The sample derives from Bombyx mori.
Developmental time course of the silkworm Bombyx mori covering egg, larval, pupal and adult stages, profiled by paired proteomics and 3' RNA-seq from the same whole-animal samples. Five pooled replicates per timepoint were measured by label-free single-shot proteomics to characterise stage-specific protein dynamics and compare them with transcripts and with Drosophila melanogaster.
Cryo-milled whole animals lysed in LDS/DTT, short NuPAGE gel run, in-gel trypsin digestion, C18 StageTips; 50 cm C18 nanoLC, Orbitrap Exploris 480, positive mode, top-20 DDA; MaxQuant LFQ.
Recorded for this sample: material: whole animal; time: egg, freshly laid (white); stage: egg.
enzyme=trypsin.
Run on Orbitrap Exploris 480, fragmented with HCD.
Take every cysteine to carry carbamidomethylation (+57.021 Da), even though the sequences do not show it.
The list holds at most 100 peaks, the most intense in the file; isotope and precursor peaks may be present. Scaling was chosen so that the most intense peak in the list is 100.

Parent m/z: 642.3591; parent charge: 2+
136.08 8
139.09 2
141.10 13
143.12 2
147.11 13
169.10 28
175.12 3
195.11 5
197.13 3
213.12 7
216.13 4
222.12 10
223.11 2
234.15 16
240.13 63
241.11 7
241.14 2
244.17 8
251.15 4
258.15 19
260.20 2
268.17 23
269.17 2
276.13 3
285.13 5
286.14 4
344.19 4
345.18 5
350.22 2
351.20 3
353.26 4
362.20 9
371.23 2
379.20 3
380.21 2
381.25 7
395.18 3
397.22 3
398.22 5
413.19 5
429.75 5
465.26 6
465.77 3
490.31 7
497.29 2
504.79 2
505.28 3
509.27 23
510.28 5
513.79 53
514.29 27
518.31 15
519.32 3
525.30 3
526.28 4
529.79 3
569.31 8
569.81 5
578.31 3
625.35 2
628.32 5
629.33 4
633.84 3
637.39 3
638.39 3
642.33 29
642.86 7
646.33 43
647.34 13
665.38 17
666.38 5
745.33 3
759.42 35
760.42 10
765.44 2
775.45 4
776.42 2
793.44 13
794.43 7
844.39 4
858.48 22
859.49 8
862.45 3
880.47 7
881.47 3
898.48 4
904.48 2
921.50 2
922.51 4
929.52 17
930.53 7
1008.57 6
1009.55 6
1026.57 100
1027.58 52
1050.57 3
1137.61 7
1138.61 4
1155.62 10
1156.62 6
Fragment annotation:
ion	m/z
y1 +K	147.11
y2 +S	234.15
y3 +Q	362.20
y4 +F	509.27
y5 +H	646.33
y6 +I	759.42
y6(2+)	380.21
y7 +V	858.48
y7(2+)	429.75
y8 +A	929.52
y8(2+)	465.26
y9 +P	1026.57
y9(2+)	513.79
y10 +E	1155.62
y10(2+)	578.31
b2 +KE	258.15
b5 +PAV	525.30
b6 +I	638.39
b7 +H	775.45
b8 +F	922.51
b9 +Q	1050.57
b10 +S	1137.61
b10(2+)	569.31
y2-18	216.13
y3-18	344.19
y3-17	345.18
y5-18	628.32
y9-18	1008.57
y9-17	1009.55
y9-18(2+)	504.79
y9-17(2+)	505.28
b2-18	240.13
prec-17(2+)	633.84
int PA-28	141.10
int PA	169.10
int IH	251.15
int PAV	268.17
int FQ	276.13
int HF	285.13
int VIH	350.22
int PAVI	381.25
int IHF	398.22
int HFQ	413.19
int PAVIH	518.31
int PAVIHF	665.38
int PAV isotope	269.17
y8(2+) isotope	465.77
y4 isotope	510.28
y9(2+) isotope	514.29
int PAVIH isotope	519.32
b10(2+) isotope	569.81
y5-18 isotope	629.33
y5 isotope	647.34
int PAVIHF isotope	666.38
y6 isotope	760.42
y7 isotope	859.49
y8 isotope	930.53
y9 isotope	1027.58
b10 isotope	1138.61
y10 isotope	1156.62
Shortlist: {"KEPAVIHFQSK": 0.99}
Mods: none
Elemental formula: C59H94N16O16
Calculated mass: 1282.7034 Da
Mass error: +0.2 ppm
Cleavage: one end was not made by the enzyme